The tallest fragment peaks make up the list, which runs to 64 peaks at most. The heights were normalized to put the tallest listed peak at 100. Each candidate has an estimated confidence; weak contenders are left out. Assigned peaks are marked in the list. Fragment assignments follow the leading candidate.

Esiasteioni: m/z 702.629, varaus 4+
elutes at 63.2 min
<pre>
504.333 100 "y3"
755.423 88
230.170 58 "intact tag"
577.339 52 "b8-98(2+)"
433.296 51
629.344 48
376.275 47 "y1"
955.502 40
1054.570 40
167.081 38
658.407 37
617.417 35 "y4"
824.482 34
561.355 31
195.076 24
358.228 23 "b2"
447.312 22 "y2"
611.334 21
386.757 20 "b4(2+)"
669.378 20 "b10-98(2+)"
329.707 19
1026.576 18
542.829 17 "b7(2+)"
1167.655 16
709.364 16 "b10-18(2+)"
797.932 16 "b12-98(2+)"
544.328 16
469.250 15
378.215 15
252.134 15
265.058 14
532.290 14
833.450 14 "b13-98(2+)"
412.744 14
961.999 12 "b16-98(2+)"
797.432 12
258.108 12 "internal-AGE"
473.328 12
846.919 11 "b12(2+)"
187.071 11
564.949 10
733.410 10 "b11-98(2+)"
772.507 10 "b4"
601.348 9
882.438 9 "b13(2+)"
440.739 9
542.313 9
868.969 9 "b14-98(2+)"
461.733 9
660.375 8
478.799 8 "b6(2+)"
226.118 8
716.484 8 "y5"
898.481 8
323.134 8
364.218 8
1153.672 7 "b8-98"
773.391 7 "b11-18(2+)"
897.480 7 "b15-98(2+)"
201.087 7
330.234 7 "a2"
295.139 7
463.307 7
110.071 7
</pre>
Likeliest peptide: (+229.16)-AGGK(+229.16)PSQS(+79.97)PSQEAAGEAVLGAK(+229.16) - 98%
Modified residues: a TMT 6/10/11-plex tag on the N-terminus, a TMT 6/10/11-plex tag on K4, phosphorylation on S8 and a TMT 6/10/11-plex tag on K22 | Chemical formula: C109[13C]12H203N29[15N]3O41P | Matched intensity: 42% | Cleavages seen: 11 of 21 | Protein: Tyrosine-protein kinase ABL1 (ABL1, P00519) | Stretches of unproven order: A1-G2, G3-K4, P5-S6, S8-E12, A14-A17

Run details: The sample material stems from Homo sapiens. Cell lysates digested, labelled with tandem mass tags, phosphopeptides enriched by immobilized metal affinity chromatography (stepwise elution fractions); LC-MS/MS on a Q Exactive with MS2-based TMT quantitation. The protein sample was treated with trypsin for digestion. Acquired on Q Exactive.